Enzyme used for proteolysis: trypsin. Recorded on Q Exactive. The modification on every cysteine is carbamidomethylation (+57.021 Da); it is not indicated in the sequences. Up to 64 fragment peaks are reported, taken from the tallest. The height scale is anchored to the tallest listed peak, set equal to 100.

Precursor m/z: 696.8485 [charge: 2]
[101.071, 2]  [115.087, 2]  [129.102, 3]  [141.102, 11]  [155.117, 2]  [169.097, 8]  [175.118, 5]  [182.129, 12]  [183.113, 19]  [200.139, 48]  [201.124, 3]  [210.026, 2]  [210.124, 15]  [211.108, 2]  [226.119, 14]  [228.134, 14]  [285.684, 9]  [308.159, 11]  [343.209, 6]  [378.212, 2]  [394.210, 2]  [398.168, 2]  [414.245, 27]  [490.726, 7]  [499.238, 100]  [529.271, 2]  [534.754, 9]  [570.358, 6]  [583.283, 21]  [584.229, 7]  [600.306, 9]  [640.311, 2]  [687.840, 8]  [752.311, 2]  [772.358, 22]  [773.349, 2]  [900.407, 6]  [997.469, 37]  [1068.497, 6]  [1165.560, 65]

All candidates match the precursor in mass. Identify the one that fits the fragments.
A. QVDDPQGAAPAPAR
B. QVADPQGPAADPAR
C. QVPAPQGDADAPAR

C

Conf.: firm
Assigned peaks:
101.071,a(1)
141.102,int PA-CO
169.097,int PA
175.118,y(1)
200.139,a(2)
210.124,b(2)-H2O
211.108,b(2)-NH3
226.119,int PQ
228.134,b(2)
308.159,b(3)-NH3
343.209,y(3)
378.212,b(4)-H2O
394.210,int PAPQ
398.168,int PQGD
414.245,y(4)
490.726,y(10)-NH3++
499.238,y(10)++
529.271,y(5)
534.754,y(11)++
583.283,y(12)++
584.229,int PQGDAD
600.306,y(6)
687.840,prec-H2O++
772.358,y(8)
900.407,y(9)
997.469,y(10)
1068.497,y(11)
1165.560,y(12)